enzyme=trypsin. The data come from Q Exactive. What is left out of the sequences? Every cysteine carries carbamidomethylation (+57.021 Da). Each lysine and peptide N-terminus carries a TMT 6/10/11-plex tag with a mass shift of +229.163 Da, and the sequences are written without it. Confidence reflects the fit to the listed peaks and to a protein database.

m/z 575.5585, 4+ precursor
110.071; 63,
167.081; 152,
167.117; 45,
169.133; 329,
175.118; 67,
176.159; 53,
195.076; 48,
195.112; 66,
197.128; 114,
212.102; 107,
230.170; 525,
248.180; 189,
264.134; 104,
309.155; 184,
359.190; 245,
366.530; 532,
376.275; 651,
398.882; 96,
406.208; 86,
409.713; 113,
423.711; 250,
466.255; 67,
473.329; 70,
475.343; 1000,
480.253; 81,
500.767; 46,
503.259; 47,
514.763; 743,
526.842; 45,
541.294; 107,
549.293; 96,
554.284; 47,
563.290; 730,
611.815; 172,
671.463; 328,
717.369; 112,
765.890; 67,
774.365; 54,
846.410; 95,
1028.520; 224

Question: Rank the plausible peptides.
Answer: SREDEIS(ph)PPPPNPVVK, very high, 99%

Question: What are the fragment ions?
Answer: 376.275: y1, 475.343: y2, 671.463: y4, 717.369: b4, 359.190: b4^2, 846.410: b5, 423.711: b5^2, 480.253: b6^2, 1028.520: b7-H3PO4, 514.763: b7-H3PO4^2, 563.290: b8-H3PO4^2, 611.815: b9-H3PO4^2, 765.890: b12-H3PO4^2, 167.117: PP-CO internal, 169.133: PV-CO internal, 195.112: PP internal, 197.128: PV internal, 212.102: PN internal, 309.155: PPN internal, 406.208: PPPN internal, 503.259: PPPPN internal, 230.170: tag ion

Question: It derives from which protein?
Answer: cAMP-dependent protein kinase type I-alpha regulatory subunit (PRKAR1A, P10644), residues 77 to 92.

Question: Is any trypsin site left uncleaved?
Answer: After R2; 1 in total.

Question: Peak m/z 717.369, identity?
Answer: For m/z 717.369, the assignment is b4: the first 4 residues (SRED), charge 1+.

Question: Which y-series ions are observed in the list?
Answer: y1, y2 and y4.